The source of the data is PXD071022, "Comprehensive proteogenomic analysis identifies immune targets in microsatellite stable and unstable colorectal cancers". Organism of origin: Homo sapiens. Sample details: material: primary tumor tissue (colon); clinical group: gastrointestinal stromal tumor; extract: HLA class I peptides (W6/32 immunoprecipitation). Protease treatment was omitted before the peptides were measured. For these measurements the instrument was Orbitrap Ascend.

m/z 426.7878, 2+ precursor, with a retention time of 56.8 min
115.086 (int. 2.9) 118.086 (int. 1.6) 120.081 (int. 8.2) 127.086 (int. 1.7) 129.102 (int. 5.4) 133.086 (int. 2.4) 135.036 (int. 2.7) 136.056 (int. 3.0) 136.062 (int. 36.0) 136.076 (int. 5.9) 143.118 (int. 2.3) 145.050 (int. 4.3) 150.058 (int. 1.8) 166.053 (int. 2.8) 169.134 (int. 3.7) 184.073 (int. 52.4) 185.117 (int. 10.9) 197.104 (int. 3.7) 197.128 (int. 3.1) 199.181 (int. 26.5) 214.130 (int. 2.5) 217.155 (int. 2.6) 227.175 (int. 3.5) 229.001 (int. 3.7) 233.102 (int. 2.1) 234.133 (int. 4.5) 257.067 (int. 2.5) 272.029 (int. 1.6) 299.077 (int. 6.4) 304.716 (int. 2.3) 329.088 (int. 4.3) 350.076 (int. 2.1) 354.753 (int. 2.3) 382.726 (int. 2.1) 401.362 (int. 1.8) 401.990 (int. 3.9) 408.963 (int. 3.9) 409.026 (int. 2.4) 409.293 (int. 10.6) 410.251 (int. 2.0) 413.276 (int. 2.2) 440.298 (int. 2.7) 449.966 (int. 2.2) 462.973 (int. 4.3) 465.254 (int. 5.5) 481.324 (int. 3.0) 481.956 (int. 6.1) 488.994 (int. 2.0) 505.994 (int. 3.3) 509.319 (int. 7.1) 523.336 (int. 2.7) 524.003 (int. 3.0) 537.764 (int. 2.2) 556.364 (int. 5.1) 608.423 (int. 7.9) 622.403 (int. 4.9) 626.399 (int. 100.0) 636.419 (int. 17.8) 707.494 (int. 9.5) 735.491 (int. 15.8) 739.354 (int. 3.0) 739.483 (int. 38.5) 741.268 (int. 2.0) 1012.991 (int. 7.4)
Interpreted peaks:
  626.399 y6+
  739.483 y7+
  199.181 a2+
  636.419 b6+
  735.491 b7+
  707.494 a7+
  608.423 a6+
  169.134 PV-CO internal
  227.175 b2+
  197.128 PV internal
  440.298 b4+
  217.155 y2+
  214.130 GR internal
  413.276 y4+
  410.251 GRPV internal
  118.086 y1+
Top hit: IIGRPVVV, probability 0.98
Modified residues: none; Elemental formula: C40H73N11O9; Precursor mass error: +2.1 ppm; Explained intensity: 47%; Bond coverage: 5 of 7; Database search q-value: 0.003; Species: Homo sapiens